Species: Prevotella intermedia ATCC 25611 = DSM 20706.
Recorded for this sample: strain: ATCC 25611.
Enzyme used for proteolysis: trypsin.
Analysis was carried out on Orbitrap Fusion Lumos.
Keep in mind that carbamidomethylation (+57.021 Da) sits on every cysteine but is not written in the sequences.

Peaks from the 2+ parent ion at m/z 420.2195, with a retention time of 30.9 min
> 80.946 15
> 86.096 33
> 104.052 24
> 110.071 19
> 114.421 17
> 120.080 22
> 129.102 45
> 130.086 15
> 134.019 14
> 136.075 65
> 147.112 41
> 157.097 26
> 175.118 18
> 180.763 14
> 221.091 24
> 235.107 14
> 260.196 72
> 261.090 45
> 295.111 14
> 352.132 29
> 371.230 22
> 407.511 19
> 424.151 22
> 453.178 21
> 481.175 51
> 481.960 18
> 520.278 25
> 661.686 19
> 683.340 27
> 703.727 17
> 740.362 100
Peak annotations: [(147.112, "y1 +K"), (260.196, "y2 +L"), (520.278, "y4 +ME"), (683.340, "y5 +Y"), (740.362, "y6 +G"), (157.097, "b2 +VG"), (130.086, "y1-NH3"), (371.230, "y3-H2O"), (129.102, "a2"), (221.091, "int GY"), (261.090, "int ME"), (295.111, "int YM"), (352.132, "int GYM"), (424.151, "int YME"), (481.175, "int GYME"), (86.096, "imm L/I"), (104.052, "imm M"), (136.075, "imm Y")]
Candidate: VGYMELK
Certainty: 0.99
Modified residues: none
Formula: C38H62N8O11S
Calculated mass: 838.4259 Da
Matched intensity: 75%
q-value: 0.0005
Source protein: Lipocalin-like domain-containing protein (CTI18_04615, A0A2G8IAY5)
Residues: 133-139
Observed mass: 838.424 Da
Order not shown by the fragments: M4-E5